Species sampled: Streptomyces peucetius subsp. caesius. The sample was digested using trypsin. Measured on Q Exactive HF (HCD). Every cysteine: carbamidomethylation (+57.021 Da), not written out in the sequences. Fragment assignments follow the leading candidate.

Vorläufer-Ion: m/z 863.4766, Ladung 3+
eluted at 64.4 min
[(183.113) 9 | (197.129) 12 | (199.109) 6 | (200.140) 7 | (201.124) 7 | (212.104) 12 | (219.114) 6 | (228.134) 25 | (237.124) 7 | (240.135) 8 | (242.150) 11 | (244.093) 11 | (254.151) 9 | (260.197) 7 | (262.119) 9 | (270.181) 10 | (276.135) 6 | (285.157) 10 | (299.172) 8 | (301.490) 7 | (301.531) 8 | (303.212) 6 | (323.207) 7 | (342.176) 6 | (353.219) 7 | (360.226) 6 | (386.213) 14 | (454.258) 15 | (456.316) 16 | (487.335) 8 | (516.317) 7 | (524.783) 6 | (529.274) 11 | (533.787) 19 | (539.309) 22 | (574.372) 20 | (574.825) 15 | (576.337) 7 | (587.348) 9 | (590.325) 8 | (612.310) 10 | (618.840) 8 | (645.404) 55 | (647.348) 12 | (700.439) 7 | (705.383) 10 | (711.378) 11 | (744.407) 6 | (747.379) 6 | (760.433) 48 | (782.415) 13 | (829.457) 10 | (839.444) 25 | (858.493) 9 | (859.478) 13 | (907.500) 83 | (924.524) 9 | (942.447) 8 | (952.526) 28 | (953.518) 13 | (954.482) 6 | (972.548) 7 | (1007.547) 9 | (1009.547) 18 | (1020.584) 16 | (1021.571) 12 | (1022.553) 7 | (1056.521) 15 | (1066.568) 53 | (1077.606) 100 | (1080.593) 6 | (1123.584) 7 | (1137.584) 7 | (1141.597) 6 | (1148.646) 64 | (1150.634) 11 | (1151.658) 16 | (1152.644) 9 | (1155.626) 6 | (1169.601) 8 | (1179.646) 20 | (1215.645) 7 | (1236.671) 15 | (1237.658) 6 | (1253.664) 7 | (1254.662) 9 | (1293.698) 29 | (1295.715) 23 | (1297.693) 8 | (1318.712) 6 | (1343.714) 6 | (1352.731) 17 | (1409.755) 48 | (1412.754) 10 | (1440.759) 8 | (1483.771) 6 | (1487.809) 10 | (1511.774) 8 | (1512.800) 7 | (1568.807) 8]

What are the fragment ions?
- y3-NH3++, 200.14
- b2-H2O, 212.10
- internal-FA, 219.11
- internal-VAG, 228.13
- internal-AGL, 242.15
- internal-GGF, 262.12
- internal-GFA, 276.14
- internal-GLGG, 285.16
- internal-AGLG, 299.17
- y2, 303.21
- y6++, 323.21
- b3, 386.21
- y8++, 454.26
- y4, 487.34
- b11-H2O++, 524.78
- b11++, 533.79
- y10++, 539.31
- y5, 574.37
- y11++, 574.83
- b12++, 590.33
- b5, 612.31
- b13++, 618.84
- y6, 645.40
- b14++, 647.35
- y14++, 705.38
- b6, 711.38
- y7, 760.43
- b7, 782.42
- b8, 839.44
- y8, 907.50
- a9, 924.52
- b9, 952.53
- b10, 1009.55
- y9, 1020.58
- b11, 1066.57
- y10, 1077.61
- y11, 1148.65
- a12, 1151.66
- b12, 1179.65
- b13, 1236.67
- b14, 1293.70
- y12, 1295.72
- y13, 1352.73
- y14, 1409.76
- b15, 1440.76
- b17, 1568.81

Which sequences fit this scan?
TQRPEVAGLGGLGGFAGLFDASALKR, 99%

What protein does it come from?
Phosphoribosylformylglycinamidine cyclo-ligase (purM, A0ABY6I8B9), residues 42 to 67.

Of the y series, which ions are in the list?
y2, y4, y5, y6, y7, y8, y9, y10, y11, y12, y13 and y14.